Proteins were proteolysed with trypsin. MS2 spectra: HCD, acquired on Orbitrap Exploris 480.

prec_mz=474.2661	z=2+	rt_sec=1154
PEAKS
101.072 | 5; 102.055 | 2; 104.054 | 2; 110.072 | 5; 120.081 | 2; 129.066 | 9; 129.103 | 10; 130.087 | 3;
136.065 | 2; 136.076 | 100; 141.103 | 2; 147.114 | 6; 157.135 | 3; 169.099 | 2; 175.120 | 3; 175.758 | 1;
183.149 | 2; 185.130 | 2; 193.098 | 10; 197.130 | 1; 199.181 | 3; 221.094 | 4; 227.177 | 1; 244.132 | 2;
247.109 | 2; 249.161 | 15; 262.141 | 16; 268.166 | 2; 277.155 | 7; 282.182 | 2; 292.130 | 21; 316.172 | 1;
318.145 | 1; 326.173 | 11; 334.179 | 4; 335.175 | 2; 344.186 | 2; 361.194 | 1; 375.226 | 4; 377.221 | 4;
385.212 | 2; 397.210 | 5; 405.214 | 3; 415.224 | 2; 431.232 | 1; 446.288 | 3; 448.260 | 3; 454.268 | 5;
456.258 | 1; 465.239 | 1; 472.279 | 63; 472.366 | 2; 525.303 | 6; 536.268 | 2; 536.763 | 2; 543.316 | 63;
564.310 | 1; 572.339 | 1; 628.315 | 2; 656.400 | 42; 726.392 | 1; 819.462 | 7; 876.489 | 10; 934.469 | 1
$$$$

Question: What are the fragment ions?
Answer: 101.072 is a2, 129.066 is b2, 129.103 is y1-H2O, 130.087 is y1-NH3, 136.076 is Imm-Y, 141.103 is AP-CO internal, 147.114 is y1, 157.135 is LA-CO internal, 169.099 is AP internal, 185.130 is LA internal, 193.098 is GY-CO internal, 221.094 is GY internal, 244.132 is y2-H2O, 249.161 is YL-CO internal, 262.141 is y2, 277.155 is YL internal, 282.182 is LAP internal, 292.130 is b3, 326.173 is PLD internal, 334.179 is GYL internal, 375.226 is y3, 377.221 is a4, 397.210 is APLD internal, 405.214 is b4, 454.268 is y4-H2O, 472.279 is y4, 525.303 is y5-H2O, 543.316 is y5, 656.400 is y6, 819.462 is y7, 876.489 is y8

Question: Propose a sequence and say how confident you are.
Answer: AGYLAPLDK - 99%

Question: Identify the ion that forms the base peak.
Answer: The signal at m/z 136.076 corresponds to Imm-Y, namely the immonium ion of tyrosine.

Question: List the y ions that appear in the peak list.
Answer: y1, y2, y3, y4, y5, y6, y7 and y8.